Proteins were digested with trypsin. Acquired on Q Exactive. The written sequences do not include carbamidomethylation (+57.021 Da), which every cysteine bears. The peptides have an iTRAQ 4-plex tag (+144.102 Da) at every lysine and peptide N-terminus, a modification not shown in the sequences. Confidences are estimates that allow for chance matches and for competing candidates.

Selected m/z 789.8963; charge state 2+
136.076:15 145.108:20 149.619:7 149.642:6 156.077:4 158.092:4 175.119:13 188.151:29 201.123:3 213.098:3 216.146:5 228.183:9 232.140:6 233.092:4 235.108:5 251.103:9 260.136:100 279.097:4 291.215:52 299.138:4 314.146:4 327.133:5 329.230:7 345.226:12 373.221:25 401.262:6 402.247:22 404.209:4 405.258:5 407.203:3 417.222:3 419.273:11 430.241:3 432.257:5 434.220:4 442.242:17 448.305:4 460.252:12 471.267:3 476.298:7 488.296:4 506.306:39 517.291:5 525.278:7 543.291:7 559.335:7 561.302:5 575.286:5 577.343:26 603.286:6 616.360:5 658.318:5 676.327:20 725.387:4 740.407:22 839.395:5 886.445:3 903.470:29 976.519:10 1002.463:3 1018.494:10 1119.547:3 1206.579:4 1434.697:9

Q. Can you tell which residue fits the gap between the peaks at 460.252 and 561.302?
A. Measured gap 101.050 versus residue mass 101.048: a match to threonine (T).

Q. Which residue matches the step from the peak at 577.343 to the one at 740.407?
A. For a gap of 163.064, the match is tyrosine (Y), with residue mass 163.063.

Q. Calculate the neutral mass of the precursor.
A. From (m/z − 1.00728) × 2 we get 1577.778 Da.

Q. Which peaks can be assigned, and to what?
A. y1 (291.22); y2 (419.27); y3 (506.31); y4 (577.34); y5 (740.41); y6 (903.47); y7 (1018.49); y8 (1119.55); y9 (1206.58); b1 (260.14); b2 (373.22); b3 (460.25); b4 (561.30); b5 (676.33); b6 (839.40); b7 (1002.46); y2-18 (401.26); y2-17 (402.25); y3-18 (488.30); y4-18 (559.34); y6-17 (886.45); b3-18 (442.24); b4-18 (543.29); b5-18 (658.32); a1 (232.14); a2 (345.23); a3 (432.26); int(IS) (201.12); int(YA) (235.11); int(N[Deamidated]Y-28) (251.10); int(N[Deamidated]Y) (279.10); int(YY-28) (299.14); int(YY) (327.13); imm(Y) (136.08); tag ion (145.11)

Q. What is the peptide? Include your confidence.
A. DISTN[Deamidated]YYASQK
Reliability: confident